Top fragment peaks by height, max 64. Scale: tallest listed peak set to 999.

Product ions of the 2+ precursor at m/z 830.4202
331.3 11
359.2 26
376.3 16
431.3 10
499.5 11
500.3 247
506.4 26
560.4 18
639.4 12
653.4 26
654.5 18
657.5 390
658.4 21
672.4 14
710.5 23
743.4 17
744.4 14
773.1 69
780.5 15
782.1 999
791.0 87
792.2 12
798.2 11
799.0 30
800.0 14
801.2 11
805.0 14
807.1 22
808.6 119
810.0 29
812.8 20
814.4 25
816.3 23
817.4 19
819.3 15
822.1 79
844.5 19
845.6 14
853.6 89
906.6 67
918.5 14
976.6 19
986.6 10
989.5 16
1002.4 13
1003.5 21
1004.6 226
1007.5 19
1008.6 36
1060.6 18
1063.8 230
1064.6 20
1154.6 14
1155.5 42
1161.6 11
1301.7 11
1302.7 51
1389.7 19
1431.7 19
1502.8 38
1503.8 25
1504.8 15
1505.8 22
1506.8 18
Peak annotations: 500.3 (y(4)), 359.2 (b(1)), 506.4 (b(2)), 653.4 (b(3))
First choice: [TMT6plex]-EFFYTAATNNPR, probability 90%
Mods: a TMT 6/10/11-plex tag on the N-terminus; Precursor error: +0.2 ppm; Explained intensity: 9%; Cleavages seen: 4 of 11; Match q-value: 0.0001; Measured neutral mass: 1658.826 Da; Order not fixed by the main ion series: Y4-T8, N9-R12

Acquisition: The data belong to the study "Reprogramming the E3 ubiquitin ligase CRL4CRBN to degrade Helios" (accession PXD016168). organism=Homo sapiens. The sample: run type: fraction series; strain: Jurkat; material: cells; health: T-cell acute lymphoblastic leukemia cell line; time: 4 hours; tmt channels: vehicle (DMSO) x3, ALV1 1 µM, ALV2 1 µM; fraction: 11. The protease used was trypsin. The mass spectrometer used was Orbitrap Fusion Lumos, with CID as the fragmentation method. Fragments were measured at unit resolution, so match them within 0.5 m/z.